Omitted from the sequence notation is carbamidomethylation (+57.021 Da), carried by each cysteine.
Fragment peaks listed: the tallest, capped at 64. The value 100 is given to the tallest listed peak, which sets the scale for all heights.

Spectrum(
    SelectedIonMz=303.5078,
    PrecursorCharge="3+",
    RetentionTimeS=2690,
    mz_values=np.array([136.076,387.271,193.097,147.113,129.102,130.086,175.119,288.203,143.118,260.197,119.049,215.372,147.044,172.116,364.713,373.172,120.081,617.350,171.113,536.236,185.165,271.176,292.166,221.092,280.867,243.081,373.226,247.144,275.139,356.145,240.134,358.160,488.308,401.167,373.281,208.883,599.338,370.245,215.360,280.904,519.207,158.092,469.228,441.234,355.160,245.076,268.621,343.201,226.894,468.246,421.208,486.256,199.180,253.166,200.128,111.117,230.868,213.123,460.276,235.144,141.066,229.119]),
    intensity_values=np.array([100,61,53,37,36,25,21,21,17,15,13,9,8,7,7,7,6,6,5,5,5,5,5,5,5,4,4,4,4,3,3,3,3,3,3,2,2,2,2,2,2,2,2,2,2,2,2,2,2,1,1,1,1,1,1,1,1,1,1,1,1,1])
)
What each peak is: 136.076 -> imm(Y); 147.113 -> y1; 129.102 -> y1-H2O; 130.086 -> y1-NH3; 260.197 -> y2; 617.350 -> y5; 536.236 -> b4; 292.166 -> b2; 275.139 -> b2-NH3; 358.160 -> EDI internal; 488.308 -> y4; 373.281 -> y3; 599.338 -> y5-H2O; 519.207 -> b4-NH3; 268.621 -> b4^2; 421.208 -> b3
Possible peptides:
1. KYEDIIK | secure, 98%
Molecular formula: C42H69N9O13
Theoretical neutral mass: 907.5015 Da
Intensity explained: 44%
Source protein: Reverse gyrase (rgy, B9LA13)
Residues: 445-451
Stretches of unproven order: K1-Y2

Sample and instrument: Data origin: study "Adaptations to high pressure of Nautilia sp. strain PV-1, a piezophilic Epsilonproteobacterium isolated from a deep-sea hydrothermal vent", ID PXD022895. The sample is from Nautilia sp. PV-1. Enzyme: trypsin. MS/MS acquired on Q Exactive HF.